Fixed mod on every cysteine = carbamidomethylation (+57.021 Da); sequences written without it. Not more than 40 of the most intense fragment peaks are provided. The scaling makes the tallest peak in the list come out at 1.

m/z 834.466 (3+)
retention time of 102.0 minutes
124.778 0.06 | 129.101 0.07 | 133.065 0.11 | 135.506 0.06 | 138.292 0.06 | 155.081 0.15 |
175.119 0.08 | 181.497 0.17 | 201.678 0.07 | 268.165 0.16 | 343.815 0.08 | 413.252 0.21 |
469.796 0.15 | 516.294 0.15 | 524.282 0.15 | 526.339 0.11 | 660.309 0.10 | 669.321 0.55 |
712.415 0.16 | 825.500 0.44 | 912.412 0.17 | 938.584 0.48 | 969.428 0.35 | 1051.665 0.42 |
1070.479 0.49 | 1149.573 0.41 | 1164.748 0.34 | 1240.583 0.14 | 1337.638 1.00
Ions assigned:
mz,ion
175.119,y1+ +R
524.282,y4+ +SYV
912.412,y8+
969.428,y9+ +G
1070.479,y10+ +T
1240.583,y12+ +GL
1337.638,y13+ +P
669.321,y13++
516.294,b5+
825.500,b8+ +PLV
413.252,b8++
938.584,b9+ +I
469.796,b9++
1051.665,b10+ +L
526.339,b10++
1164.748,b11+ +L
155.081,PG internal
268.165,LPG internal
Best candidate: LPPHAPLVILLPGLTGGSEDSYVR (confidence 90%)
Modifications: none | Elemental formula: C115H185N29O33 | Monoisotopic mass: 2500.3690 Da | Backbone bonds with an ion: 11 of 23 | Source protein: Embryogenesis-associated protein emb8 (KIW84_075012, A0A9D4VTU9) | Species: Pisum sativum

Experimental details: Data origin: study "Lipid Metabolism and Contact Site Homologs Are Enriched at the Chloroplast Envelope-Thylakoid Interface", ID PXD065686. The sample was taken from Lathyrus oleraceus. The proteins were cleaved with trypsin. Measurements were performed with Orbitrap Eclipse as the instrument.